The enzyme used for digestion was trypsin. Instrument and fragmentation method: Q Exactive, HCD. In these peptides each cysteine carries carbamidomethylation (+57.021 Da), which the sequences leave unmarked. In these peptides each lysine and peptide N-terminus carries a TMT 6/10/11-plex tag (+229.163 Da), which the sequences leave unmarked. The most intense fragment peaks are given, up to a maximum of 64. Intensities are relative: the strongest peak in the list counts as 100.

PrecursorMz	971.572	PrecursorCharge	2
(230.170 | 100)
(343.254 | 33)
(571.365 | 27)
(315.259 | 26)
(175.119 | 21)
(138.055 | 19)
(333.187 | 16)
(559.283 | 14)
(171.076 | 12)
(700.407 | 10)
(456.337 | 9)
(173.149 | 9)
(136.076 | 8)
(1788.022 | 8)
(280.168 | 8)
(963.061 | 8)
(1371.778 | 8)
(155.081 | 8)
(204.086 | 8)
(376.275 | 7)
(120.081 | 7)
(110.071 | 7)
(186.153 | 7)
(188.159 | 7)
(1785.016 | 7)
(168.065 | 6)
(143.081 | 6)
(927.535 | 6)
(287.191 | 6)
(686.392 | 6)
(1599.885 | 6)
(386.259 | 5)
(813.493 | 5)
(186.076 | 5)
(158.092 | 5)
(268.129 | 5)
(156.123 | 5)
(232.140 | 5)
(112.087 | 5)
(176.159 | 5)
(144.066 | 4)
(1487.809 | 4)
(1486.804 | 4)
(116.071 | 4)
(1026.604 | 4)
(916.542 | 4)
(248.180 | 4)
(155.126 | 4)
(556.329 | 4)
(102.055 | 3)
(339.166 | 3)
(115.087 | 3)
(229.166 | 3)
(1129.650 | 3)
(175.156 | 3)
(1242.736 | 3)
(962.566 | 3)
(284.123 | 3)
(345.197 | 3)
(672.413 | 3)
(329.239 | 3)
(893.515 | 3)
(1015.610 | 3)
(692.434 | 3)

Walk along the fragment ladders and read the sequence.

In neutral form, the 2+ precursor at m/z 971.572 has a mass of 1941.129 Da.

Starting from water plus a proton (19.018), the y series reads from the C-terminus:
y1 175.119: +156.101 = R
y3 333.187: +158.068 = a gap that fits A + S, or G + T (order open)
y5 559.283: +226.096 = a gap that fits E + P (order open)
y6 916.542: +357.259 = K(+229.16)
y7 1015.610: +99.068 = V
y8 1129.650: +114.040 = N
y9 1242.736: +113.086 = L/I
y10 1371.778: +129.042 = E
y11 1486.804: +115.026 = D
y12 1599.885: +113.081 = L/I
From the end of the y ladder to the whole peptide (MH+): 342.25 = L/I with the terminal +229.16

From a start of one proton (1.007), the b ions read from the N-terminal end:
b1 343.254: +342.247 = L/I with the terminal +229.16
b2 456.337: +113.083 = L/I
b3 571.365: +115.028 = D
b4 700.407: +129.042 = E
b5 813.493: +113.086 = L/I
b6 927.535: +114.042 = N
b7 1026.604: +99.069 = V

That gives LLDELNVK[226.096][158.068]R; these steps do not settle the rest. Mass does not tell L from I, so L stands for either.

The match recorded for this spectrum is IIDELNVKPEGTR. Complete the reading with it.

226.096: PE, 226.095 by calculation
158.068: GT, 158.069 by calculation
Whole peptide: calculated 1941.130 Da, measured 1941.129.

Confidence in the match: confident, 99%
Peaks accounted for: y1 (175.12), y3 (333.19), y5 (559.28), y6 (916.54), y7 (1015.61), y8 (1129.65), y9 (1242.74), y10 (1371.78), y10²⁺ (686.39), y11 (1486.80), y12 (1599.89), b1 (343.25), b2 (456.34), b3 (571.37), b4 (700.41), b5 (813.49), b6 (927.54), b7 (1026.60), b8²⁺ (692.43), y1-NH3 (158.09), y8-H2O²⁺ (556.33), a1 (315.26), a4 (672.41), parent-H2O²⁺ (962.57), parent-NH3²⁺ (963.06), internal PEG (284.12), imm. E (102.06), imm. R-NH3 (112.09), tag ion (230.17), y11+i (1487.81)